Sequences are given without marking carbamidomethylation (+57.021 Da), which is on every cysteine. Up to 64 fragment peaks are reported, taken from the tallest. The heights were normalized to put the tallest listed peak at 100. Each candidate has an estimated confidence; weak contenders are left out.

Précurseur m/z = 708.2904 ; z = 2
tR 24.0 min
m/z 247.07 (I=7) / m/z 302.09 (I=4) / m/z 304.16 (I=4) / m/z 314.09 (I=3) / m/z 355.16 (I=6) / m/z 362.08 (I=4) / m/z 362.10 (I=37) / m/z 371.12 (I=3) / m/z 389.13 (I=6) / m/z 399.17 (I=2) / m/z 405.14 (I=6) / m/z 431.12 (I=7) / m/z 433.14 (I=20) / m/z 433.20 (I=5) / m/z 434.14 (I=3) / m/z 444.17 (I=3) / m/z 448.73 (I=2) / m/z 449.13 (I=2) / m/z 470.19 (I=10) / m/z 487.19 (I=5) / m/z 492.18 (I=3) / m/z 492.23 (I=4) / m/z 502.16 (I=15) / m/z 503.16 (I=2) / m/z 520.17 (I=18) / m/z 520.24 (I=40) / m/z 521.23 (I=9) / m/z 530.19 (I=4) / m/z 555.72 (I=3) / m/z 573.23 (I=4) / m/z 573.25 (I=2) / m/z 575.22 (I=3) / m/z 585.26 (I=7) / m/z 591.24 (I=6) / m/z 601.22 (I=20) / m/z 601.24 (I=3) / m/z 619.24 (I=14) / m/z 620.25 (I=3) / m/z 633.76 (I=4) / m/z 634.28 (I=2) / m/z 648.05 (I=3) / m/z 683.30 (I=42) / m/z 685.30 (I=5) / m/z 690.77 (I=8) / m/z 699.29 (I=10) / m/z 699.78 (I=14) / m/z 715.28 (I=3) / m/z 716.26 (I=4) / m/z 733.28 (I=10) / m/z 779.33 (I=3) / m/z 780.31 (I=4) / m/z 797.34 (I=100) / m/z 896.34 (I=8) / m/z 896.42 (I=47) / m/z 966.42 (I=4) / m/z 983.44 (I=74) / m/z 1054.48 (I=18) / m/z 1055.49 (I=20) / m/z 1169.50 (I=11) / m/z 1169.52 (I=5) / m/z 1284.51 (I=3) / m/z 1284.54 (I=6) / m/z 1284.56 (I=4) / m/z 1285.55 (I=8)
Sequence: MDDASVNYSEER
Confidence: 99%
PTMs: none
Formula: C56H86N16O25S
Monoisotopic mass: 1414.5671 Da
Explained intensity: 84%
Backbone bonds with an ion: 10 of 11
From protein: Elongation factor 1-alpha (tuf, A0ABY6HQ50)
Location: 155-166
Species: Candidatus Lokiarchaeum
Neutral mass: 1414.566 Da
Order taken from the database: E11-R12
Assigned peaks:
m/z 247.07 (I=7) (b2) / m/z 302.09 (I=4) (?) / m/z 304.16 (I=4) (y2) / m/z 314.09 (I=3) (?) / m/z 355.16 (I=6) (?) / m/z 362.08 (I=4) (?) / m/z 362.10 (I=37) (b3) / m/z 371.12 (I=3) (?) / m/z 389.13 (I=6) (DDAS internal) / m/z 399.17 (I=2) (y6²⁺) / m/z 405.14 (I=6) (a4) / m/z 431.12 (I=7) (?) / m/z 433.14 (I=20) (b4) / m/z 433.20 (I=5) (y3) / m/z 434.14 (I=3) (?) / m/z 444.17 (I=3) (?) / m/z 448.73 (I=2) (?) / m/z 449.13 (I=2) (?) / m/z 470.19 (I=10) (?) / m/z 487.19 (I=5) (?) / m/z 492.18 (I=3) (a5) / m/z 492.23 (I=4) (y8²⁺) / m/z 502.16 (I=15) (b5-H2O) / m/z 503.16 (I=2) (?) / m/z 520.17 (I=18) (b5) / m/z 520.24 (I=40) (y4) / m/z 521.23 (I=9) (?) / m/z 530.19 (I=4) (?) / m/z 555.72 (I=3) (?) / m/z 573.23 (I=4) (?) / m/z 573.25 (I=2) (?) / m/z 575.22 (I=3) (?) / m/z 585.26 (I=7) (y10²⁺) / m/z 591.24 (I=6) (a6) / m/z 601.22 (I=20) (b6-H2O) / m/z 601.24 (I=3) (?) / m/z 619.24 (I=14) (b6) / m/z 620.25 (I=3) (?) / m/z 633.76 (I=4) (y11-H2O²⁺) / m/z 634.28 (I=2) (?) / m/z 648.05 (I=3) (?) / m/z 683.30 (I=42) (y5) / m/z 685.30 (I=5) (?) / m/z 690.77 (I=8) (?) / m/z 699.29 (I=10) (prec-H2O²⁺) / m/z 699.78 (I=14) (prec-NH3²⁺) / m/z 715.28 (I=3) (b7-H2O) / m/z 716.26 (I=4) (b7-NH3) / m/z 733.28 (I=10) (b7) / m/z 779.33 (I=3) (y6-H2O) / m/z 780.31 (I=4) (y6-NH3) / m/z 797.34 (I=100) (y6) / m/z 896.34 (I=8) (b8) / m/z 896.42 (I=47) (y7) / m/z 966.42 (I=4) (y8-NH3) / m/z 983.44 (I=74) (y8) / m/z 1054.48 (I=18) (y9) / m/z 1055.49 (I=20) (y9+i) / m/z 1169.50 (I=11) (y10) / m/z 1169.52 (I=5) (?) / m/z 1284.51 (I=3) (?) / m/z 1284.54 (I=6) (y11) / m/z 1284.56 (I=4) (?) / m/z 1285.55 (I=8) (y11+i)

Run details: Taxon: Candidatus Lokiarchaeum ossiferum. Sample conditions: material: formaldehyde-crosslinked cell lysate; treatment: IgG beads (control); extract: immunoprecipitation, on-bead digest. Enzymatic digestion was performed using trypsin. Run on timsTOF HT.